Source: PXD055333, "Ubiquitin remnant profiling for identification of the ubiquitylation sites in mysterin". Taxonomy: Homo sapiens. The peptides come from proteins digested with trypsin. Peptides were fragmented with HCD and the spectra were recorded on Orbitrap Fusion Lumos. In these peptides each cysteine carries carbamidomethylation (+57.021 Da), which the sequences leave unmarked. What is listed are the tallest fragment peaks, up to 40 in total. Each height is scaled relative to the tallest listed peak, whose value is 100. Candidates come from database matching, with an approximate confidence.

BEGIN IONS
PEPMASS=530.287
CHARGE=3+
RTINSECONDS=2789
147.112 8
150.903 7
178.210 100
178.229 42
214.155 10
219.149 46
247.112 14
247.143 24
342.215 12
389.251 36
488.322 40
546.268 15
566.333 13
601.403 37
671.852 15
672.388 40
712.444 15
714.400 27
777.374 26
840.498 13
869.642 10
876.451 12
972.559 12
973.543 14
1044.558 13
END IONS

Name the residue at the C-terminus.
Lysine, i.e. K.

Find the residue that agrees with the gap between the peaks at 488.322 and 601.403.
Observed 113.081, residue mass 113.084, matched to leucine or isoleucine (L/I).

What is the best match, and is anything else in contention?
{"VFANNADQQLVK(gg)K": "98%"}

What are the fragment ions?
147.112,y(1)
219.149,a(2)
247.143,b(2)
342.215,VK(gg) internal
389.251,y(2)
488.322,y(3)
546.268,b(5)
601.403,y(4)
671.852,y(11)(2+)
712.444,y(5)-17
840.498,y(6)-17
972.559,y(7)

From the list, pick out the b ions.
b2 and b5.

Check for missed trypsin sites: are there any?
No missed sites.

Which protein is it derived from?
PCI domain-containing protein 2 (PCID2, Q5JVF3), residues 117 to 129.

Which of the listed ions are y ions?
y1, y2, y3, y4, y7 and y11.